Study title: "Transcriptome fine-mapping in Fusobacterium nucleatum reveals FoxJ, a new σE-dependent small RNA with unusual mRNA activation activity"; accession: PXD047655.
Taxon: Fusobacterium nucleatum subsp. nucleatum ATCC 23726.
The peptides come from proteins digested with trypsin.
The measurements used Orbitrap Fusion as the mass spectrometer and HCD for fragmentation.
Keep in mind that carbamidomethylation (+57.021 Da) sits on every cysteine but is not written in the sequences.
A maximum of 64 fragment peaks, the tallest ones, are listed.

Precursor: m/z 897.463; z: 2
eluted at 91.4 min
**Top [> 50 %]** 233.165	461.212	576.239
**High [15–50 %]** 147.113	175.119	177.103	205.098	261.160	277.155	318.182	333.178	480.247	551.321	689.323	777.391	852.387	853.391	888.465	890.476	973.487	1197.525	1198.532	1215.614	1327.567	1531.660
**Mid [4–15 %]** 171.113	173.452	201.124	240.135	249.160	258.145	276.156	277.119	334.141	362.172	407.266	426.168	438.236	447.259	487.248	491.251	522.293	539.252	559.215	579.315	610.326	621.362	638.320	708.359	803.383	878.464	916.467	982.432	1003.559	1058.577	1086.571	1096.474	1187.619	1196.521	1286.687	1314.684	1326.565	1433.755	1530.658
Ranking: {"QREFNQIGLEVFGEK": "confident"}
PTMs: none | Formula: C80H124N22O25 | Monoisotopic mass: 1792.9108 Da | Bonds covered: 9 of 14 | Protein: Histidine--tRNA ligase (hisS, Q8RGJ5) | Species: Fusobacterium nucleatum
Assignments: {"y3": 333.178, "b10": 1215.614, "y4": 480.247, "y1": 147.113, "parent-H2O 2+": 888.465, "b8": 973.487, "b11": 1314.684, "b6": 803.383, "y5": 579.315, "internal FGE": 334.141, "y2-H2O": 258.145, "y8": 878.464, "a10": 1187.619, "b7": 916.467, "a9": 1058.577, "b8 2+": 487.248, "b9": 1086.571, "y2": 276.156, "a11": 1286.687, "y6": 708.359}